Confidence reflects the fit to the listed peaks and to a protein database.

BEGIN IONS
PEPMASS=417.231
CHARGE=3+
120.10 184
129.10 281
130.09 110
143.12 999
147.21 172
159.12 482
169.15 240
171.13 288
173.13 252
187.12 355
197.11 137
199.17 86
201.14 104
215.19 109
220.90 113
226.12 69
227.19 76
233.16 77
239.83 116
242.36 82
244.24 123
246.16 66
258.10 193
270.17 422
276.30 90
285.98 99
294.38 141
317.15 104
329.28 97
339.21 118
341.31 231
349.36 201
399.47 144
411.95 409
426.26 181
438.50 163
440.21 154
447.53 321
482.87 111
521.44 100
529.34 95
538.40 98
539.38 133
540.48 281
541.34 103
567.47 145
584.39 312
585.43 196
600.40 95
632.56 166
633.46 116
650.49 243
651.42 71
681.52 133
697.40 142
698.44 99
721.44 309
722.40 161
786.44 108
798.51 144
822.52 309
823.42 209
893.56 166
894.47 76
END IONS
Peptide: AVDAATAEKVFK (99%)
Molecular formula: C56H92N14O18 | Calculated monoisotopic mass: 1248.6714 Da | Matched intensity: 45% | Bonds covered: 8 of 11 | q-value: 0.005 | Source protein: Immunoglobulin G-binding protein G (spg, P06654) | Location: 246-257 | Neutral mass: 1248.671 Da | Termini: one end was not made by the enzyme | Stretches of unproven order: A1-V2, K9-F11
Annotation: 143.12 a2, 411.95 y7^2+, 447.53 y8^2+, 721.44 y6, 822.52 y7, 171.13 b2, 129.10 y1-18, 540.48 y10^2+, 650.49 y5, 823.42 y7 M+1, 258.10 a3, 120.10 imm F, 147.21 y1, 893.56 y8, 722.40 y6 M+1, 339.21 b4-18, 482.87 y9^2+, 521.44 y4, 329.28 a4, 600.40 b7, 529.34 b6, 894.47 y8 M+1, 651.42 y5 M+1

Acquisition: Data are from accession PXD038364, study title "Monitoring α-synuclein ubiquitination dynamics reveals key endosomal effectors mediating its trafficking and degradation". organism=Homo sapiens. Recorded for this sample: method: HCD, ion trap MS2, MaxQuant peak list partition of pooled runs; content: spectra pooled from all runs. Peptides were generated by digestion with trypsin. Fragment masses are of low resolution, good to about 0.5 m/z.